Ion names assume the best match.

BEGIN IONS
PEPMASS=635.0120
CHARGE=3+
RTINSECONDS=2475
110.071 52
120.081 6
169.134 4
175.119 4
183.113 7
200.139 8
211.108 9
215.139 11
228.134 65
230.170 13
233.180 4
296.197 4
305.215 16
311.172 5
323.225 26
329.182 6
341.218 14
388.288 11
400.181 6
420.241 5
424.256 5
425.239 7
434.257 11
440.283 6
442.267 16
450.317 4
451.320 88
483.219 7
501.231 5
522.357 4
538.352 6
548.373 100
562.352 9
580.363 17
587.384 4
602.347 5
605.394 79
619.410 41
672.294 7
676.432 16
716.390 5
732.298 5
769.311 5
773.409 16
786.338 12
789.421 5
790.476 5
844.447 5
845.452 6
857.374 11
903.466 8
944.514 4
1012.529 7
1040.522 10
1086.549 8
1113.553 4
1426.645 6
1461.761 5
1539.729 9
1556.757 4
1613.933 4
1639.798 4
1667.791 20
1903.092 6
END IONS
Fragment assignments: a2 at 200.139 | b2-NH3 at 211.108 | internal-IT at 215.139 | b2 at 228.134 | intact tag at 305.215 | internal-NIT-H2O at 311.172 | internal-NIT at 329.182 | b3 at 341.218 | internal-PSSGA at 400.181 | b4-H2O at 424.256 | b4-NH3 at 425.239 | b4 at 442.267 | y1 at 451.320 | internal-PSSGAT at 501.231 | y2 at 548.373 | y3-H2O at 587.384 | y3 at 605.394 | y4 at 676.432 | y5 at 790.476 | y7-NH3 at 944.514 | b12 at 1113.553 | y13 at 1461.761
Proposed sequence: LNITPSSGATGNNAGPK[+304.2071] (prob. 99%)
Modified residues: a TMTpro tag on K17
Calculated monoisotopic mass: 1902.0131 Da
Error: +0.5 ppm
Intensity explained: 54%
Backbone bonds with an ion: 8 of 16
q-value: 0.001
Order not fixed by the main ion series: L1-N2, P5-N12

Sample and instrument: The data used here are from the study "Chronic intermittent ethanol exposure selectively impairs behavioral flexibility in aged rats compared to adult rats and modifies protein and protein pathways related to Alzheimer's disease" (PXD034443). Organism(s): Rattus norvegicus. Conditions of this sample: material: hippocampus; time: young adult (8 weeks old at start); tmt mix: ethanol gavage and water gavage rats; fraction: 22. Enzyme: trypsin. Measurements were performed with Q Exactive HF as the instrument.